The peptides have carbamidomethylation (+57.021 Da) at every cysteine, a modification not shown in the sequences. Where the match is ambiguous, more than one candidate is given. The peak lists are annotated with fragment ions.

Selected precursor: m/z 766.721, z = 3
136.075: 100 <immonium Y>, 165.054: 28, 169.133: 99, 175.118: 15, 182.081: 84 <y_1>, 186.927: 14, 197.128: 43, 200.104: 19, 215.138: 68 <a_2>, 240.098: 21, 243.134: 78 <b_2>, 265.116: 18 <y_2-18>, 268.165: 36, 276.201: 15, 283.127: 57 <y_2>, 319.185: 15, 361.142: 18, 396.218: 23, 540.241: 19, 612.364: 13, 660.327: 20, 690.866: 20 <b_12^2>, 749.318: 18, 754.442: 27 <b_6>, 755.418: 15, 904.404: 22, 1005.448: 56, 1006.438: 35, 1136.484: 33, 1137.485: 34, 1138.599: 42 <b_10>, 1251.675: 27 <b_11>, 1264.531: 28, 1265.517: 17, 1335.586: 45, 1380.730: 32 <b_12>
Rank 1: LELELRPTGEIEQYSVSATY
Assignment confidence: good
Not ruled out: nothing close
Matched intensity: 44%; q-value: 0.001; Species: Homo sapiens; Observed mass: 2297.141 Da; Specificity: one end was not made by the enzyme; Order not shown by the fragments: L1-E2, L3-R6, P7-E10, Q13-A18

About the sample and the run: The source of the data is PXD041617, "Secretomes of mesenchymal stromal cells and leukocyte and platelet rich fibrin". The sample was sourced from Homo sapiens. The sample: material: L-PRF conditioned medium; extract: conditioned medium, 3 kDa ultrafiltration. The digesting enzyme was trypsin. Spectra were recorded on LTQ Orbitrap Elite using HCD fragmentation.